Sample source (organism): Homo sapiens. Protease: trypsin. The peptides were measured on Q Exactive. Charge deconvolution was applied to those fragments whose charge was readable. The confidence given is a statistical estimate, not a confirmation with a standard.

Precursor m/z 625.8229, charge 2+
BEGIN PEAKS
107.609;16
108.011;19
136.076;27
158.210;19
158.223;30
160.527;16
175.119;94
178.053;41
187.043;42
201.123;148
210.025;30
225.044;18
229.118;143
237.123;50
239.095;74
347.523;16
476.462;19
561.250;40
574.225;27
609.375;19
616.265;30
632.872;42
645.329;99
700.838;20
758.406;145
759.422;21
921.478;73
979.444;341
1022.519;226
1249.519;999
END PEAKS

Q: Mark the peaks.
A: immonium Y (136.076), y1 (175.119), a2 (201.123), b2 (229.118), y5 (645.329), y6 (758.406), y7 (921.478), y8 (1022.519)

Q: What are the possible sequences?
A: {"VETYLNENLR": "high"}